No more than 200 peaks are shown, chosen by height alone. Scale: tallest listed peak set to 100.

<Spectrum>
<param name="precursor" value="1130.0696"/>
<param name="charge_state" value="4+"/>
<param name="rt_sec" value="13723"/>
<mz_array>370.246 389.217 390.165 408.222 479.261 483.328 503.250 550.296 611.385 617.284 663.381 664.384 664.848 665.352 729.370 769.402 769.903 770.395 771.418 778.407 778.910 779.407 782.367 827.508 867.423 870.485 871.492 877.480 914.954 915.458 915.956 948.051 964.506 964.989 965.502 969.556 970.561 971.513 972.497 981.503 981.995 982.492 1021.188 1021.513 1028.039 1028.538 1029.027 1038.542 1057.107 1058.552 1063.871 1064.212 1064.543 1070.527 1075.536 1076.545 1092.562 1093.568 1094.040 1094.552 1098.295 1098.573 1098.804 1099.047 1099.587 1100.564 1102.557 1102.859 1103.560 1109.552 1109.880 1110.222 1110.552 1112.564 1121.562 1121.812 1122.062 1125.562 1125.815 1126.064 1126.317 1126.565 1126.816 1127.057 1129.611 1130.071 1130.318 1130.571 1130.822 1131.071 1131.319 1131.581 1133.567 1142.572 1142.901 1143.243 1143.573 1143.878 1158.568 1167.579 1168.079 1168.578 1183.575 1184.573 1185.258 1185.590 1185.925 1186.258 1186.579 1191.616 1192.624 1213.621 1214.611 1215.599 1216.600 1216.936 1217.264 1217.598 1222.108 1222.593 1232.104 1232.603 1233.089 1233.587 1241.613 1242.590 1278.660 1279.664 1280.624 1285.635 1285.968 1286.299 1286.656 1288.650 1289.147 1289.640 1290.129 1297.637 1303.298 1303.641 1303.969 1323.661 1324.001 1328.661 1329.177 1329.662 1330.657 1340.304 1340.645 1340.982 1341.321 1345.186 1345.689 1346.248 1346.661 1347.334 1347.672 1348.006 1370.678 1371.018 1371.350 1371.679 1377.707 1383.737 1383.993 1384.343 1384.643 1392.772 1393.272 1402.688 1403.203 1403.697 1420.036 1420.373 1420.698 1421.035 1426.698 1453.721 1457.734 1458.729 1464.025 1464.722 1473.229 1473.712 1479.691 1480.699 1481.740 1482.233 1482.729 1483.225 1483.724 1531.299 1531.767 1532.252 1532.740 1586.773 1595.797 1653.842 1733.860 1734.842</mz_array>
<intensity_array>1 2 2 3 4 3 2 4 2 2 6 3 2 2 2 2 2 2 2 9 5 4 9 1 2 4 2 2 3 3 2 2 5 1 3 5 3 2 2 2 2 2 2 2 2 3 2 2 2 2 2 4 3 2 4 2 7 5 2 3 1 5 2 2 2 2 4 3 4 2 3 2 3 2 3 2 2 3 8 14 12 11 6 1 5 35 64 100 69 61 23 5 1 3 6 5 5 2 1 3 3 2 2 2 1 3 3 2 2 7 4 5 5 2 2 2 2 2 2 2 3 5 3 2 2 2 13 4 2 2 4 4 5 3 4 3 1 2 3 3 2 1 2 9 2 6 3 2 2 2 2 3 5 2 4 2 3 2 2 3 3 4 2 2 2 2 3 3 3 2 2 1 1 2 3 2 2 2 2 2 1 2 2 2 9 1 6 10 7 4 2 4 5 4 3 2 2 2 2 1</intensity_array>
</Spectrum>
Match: KLQIQC[+57.0215]VVEDDKVGTDLLEEEITKFEEHVQSVDIAAFNK
Confidence: almost certain, 99%
Modified residues: carbamidomethylation on C6; Theoretical neutral mass: 4516.2683 Da; Mass error: -4.2 ppm; Intensity explained: 65%; Backbone bonds with an ion: 29 of 38; From protein: Elongation factor 1-delta (EEF1D, P29692); Location: 242-280; Protein's organism: Homo sapiens; Measured neutral mass: 4516.249 Da
Interpreted peaks: b3 = 370.246; y3 = 408.222; y4 = 479.261; b4 = 483.328; y5 = 550.296; b5 = 611.385; y6 = 663.381; y6 iso1 = 664.384; y12^2+ = 664.848; y12^2+ iso1 = 665.352; y13^2+ = 729.370; b13-H2O^2+ = 769.402; b13-H2O^2+ iso1 = 769.903; b6 = 771.418; y7 = 778.407; y7 iso1 = 779.407; y15^2+ = 867.423; b7 = 870.485; b7 iso1 = 871.492; y8 = 877.480; b16^2+ = 914.954; b16^2+ iso1 = 915.458; b16^2+ iso2 = 915.956; y9 = 964.506; y9 iso1 = 965.502; b8 = 969.556; b8 iso1 = 970.561; b17^2+ = 971.513; y27^3+ = 1021.188; y27^3+ iso1 = 1021.513; b18^2+ = 1028.039; b18^2+ iso1 = 1028.538; y18^2+ = 1038.542; b27^3+ = 1063.871; b27^3+ iso1 = 1064.212; b27^3+ iso2 = 1064.543; y10-NH3 = 1075.536; y10-NH3 iso1 = 1076.545; y10 = 1092.562; y10 iso1 = 1093.568; y19-H2O^2+ = 1094.040; y19-NH3^2+ = 1094.552; b28^3+ = 1109.552; b28^3+ iso1 = 1109.880; b28^3+ iso2 = 1110.222; b28^3+ iso3 = 1110.552; precursor-H2O^4+ = 1125.562; precursor-NH3^4+ = 1125.815; precursor-NH3^4+ iso1 = 1126.064; precursor-NH3^4+ iso2 = 1126.317; precursor-NH3^4+ iso3 = 1126.565; precursor^4+ = 1130.071; precursor^4+ iso1 = 1130.318; precursor^4+ iso2 = 1130.571; precursor^4+ iso3 = 1130.822; b29^3+ = 1142.572; b29^3+ iso1 = 1142.901; b29^3+ iso2 = 1143.243; b29^3+ iso3 = 1143.573; y20-H2O^2+ = 1158.568; y20^2+ = 1167.579; y20^2+ iso1 = 1168.079; y20^2+ iso2 = 1168.578; y31^3+ = 1183.575; b30^3+ = 1185.258; b30^3+ iso1 = 1185.590; b30^3+ iso2 = 1185.925; b30^3+ iso3 = 1186.258; y11 = 1191.616; y11 iso1 = 1192.624; b10 = 1213.621; y21^2+ = 1232.104; y21^2+ iso1 = 1232.603; b33^3+ = 1285.635; b33^3+ iso1 = 1285.968; b33^3+ iso2 = 1286.299; y22^2+ = 1288.650; y22^2+ iso1 = 1289.147; y22^2+ iso2 = 1289.640; b11 = 1328.661; b11 iso1 = 1329.662; b11 iso2 = 1330.657; y23^2+ = 1345.186; y23^2+ iso1 = 1345.689; b36^3+ = 1370.678; b36^3+ iso1 = 1371.018; b36^3+ iso2 = 1371.350; b36^3+ iso3 = 1371.679; y24^2+ = 1402.688; y13 = 1457.734; y13 iso1 = 1458.729; y26-NH3^2+ = 1473.229; y26^2+ = 1481.740; y26^2+ iso1 = 1482.233; y26^2+ iso2 = 1482.729; y26^2+ iso3 = 1483.225; y14 = 1586.773; b14-NH3 = 1595.797; y15 = 1733.860

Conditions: Material from Homo sapiens was analysed. Sample details: material: glioblastoma cell line cells. Fragmentation was carried out by HCD.